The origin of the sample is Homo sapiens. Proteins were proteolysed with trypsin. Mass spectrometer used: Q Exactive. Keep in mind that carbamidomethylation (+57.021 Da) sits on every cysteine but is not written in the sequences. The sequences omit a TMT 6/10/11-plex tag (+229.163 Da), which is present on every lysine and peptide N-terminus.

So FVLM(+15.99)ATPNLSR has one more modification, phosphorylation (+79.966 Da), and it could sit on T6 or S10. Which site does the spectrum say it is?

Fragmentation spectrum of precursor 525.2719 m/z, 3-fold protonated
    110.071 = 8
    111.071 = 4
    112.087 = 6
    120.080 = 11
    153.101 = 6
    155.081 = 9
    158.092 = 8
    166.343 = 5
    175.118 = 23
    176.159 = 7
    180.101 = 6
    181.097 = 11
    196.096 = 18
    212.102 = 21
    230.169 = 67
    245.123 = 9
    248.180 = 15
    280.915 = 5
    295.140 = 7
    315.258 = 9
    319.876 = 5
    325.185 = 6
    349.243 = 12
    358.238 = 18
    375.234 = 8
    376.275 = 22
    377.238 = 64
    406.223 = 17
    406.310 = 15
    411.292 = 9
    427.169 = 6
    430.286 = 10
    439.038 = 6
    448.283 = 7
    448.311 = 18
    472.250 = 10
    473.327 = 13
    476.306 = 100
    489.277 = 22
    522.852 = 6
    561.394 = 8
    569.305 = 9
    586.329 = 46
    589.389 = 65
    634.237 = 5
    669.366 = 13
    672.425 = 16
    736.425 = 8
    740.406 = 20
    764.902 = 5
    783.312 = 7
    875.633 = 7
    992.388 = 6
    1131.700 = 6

FVLM(+15.99)AT(+79.97)PNLSR, modified at T6. Placement on T6 fits y3 at 375.234, y4 at 489.277 and y5 at 586.329; placement on S10 does not.

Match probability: 0.99
Peak labels: [(112.087, "imm. R-NH3"), (120.080, "imm. F"), (158.092, "y1-NH3"), (175.118, "y1"), (212.102, "internal PN"), (230.169, "cleaved tag"), (245.123, "y2-NH3"), (325.185, "internal PNL"), (349.243, "a1"), (375.234, "y3"), (377.238, "b1"), (448.311, "a2"), (472.250, "y4-NH3"), (476.306, "b2"), (489.277, "y4"), (561.394, "a3"), (569.305, "y5-NH3"), (586.329, "y5"), (589.389, "b3"), (669.366, "y6-H3PO4"), (672.425, "b4-CH4SO"), (736.425, "b4"), (740.406, "y7-H3PO4")]